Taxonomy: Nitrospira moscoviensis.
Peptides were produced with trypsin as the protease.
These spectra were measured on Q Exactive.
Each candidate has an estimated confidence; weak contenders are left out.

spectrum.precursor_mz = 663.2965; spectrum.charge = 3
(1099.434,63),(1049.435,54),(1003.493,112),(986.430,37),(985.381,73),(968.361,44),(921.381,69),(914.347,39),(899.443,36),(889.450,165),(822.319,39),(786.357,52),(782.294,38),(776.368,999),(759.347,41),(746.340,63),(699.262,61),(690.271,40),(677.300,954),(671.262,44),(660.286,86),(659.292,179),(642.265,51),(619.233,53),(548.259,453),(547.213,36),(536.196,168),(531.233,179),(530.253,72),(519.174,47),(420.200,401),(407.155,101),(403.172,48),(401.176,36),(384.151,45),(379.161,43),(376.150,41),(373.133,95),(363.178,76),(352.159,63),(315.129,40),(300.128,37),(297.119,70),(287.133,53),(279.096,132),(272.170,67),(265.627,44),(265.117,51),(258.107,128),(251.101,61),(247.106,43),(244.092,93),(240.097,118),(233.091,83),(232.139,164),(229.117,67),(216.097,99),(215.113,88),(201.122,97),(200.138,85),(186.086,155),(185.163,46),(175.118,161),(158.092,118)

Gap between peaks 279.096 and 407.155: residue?
The separation is 128.059, consistent with glutamine (Q) at residue mass 128.059.

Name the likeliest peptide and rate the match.
YDQEYTNANIVEQGMGR (99%)

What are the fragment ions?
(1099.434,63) b9,(1049.435,54) unknown,(1003.493,112) y9,(986.430,37) unknown,(985.381,73) b8,(968.361,44) b8-NH3,(921.381,69) unknown,(914.347,39) b7,(899.443,36) unknown,(889.450,165) y8,(822.319,39) unknown,(786.357,52) unknown,(782.294,38) b6-H2O,(776.368,999) y7,(759.347,41) y7-NH3,(746.340,63) unknown,(699.262,61) b5,(690.271,40) unknown,(677.300,954) y6,(671.262,44) a5,(660.286,86) unknown,(659.292,179) y6-H2O,(642.265,51) unknown,(619.233,53) unknown,(548.259,453) y5,(547.213,36) unknown,(536.196,168) b4,(531.233,179) y5-NH3,(530.253,72) unknown,(519.174,47) b4-NH3,(420.200,401) y4,(407.155,101) b3,(403.172,48) y4-NH3,(401.176,36) int(TNAN),(384.151,45) unknown,(379.161,43) a3,(376.150,41) unknown,(373.133,95) int(DQE),(363.178,76) y3,(352.159,63) unknown,(315.129,40) int(EQG),(300.128,37) int(NAN),(297.119,70) int(EQG-H2O),(287.133,53) int(TNA),(279.096,132) b2,(272.170,67) unknown,(265.627,44) unknown,(265.117,51) int(YT),(258.107,128) int(QE),(251.101,61) a2,(247.106,43) int(YT-H2O),(244.092,93) int(DQ),(240.097,118) int(QE-H2O),(233.091,83) unknown,(232.139,164) y2,(229.117,67) int(VE),(216.097,99) int(TN),(215.113,88) y2-NH3,(201.122,97) int(VE-CO),(200.138,85) unknown,(186.086,155) int(NA),(185.163,46) unknown,(175.118,161) y1,(158.092,118) y1-NH3